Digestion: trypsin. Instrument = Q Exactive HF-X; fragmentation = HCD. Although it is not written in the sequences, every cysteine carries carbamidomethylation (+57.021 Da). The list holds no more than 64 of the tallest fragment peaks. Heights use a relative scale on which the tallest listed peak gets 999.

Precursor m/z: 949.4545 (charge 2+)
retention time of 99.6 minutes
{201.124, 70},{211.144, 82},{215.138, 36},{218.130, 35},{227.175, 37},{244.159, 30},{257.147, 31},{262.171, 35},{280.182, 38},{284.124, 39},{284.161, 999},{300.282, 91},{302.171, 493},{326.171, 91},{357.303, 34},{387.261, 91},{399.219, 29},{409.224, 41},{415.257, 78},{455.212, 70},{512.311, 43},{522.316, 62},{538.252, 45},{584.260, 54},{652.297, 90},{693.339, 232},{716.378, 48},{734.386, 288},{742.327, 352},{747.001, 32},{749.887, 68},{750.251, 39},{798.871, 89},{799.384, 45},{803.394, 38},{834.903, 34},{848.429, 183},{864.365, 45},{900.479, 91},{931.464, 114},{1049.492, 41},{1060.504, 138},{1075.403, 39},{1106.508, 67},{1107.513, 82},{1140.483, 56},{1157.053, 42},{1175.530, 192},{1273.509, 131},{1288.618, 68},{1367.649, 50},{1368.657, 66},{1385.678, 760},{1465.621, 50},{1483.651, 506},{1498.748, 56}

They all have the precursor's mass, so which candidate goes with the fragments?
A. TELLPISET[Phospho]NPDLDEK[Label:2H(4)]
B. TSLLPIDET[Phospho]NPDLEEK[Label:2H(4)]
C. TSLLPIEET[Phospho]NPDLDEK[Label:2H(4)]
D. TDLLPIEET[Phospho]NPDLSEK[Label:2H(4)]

B
Number of matched b and y ions: 1 for A, 11 for B, 8 for C and 1 for D.

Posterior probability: 0.99
Fragment annotation:
m/z 201.124: int SL
m/z 211.144: int LP
m/z 227.175: int LL
m/z 262.171: y2-H2O+
m/z 280.182: y2+
m/z 284.161: b3-H2O+
m/z 302.171: b3+
m/z 326.171: int PID
m/z 387.261: a4+
m/z 409.224: y3+
m/z 415.257: b4+
m/z 455.212: int PIDE
m/z 512.311: b5+
m/z 584.260: int PDLEE
m/z 693.339: y12-H3PO4++
m/z 716.378: y6-H2O+
m/z 734.386: y6+
m/z 742.327: y12++
m/z 749.887: y13-H3PO4++
m/z 798.871: y13++
m/z 848.429: y7+
m/z 931.464: y8-H3PO4+
m/z 1060.504: y9-H3PO4+
m/z 1140.483: y9-H2O+
m/z 1175.530: y10-H3PO4+
m/z 1273.509: y10+
m/z 1288.618: y11-H3PO4+
m/z 1385.678: y12-H3PO4+
m/z 1483.651: y12+
m/z 1498.748: y13-H3PO4+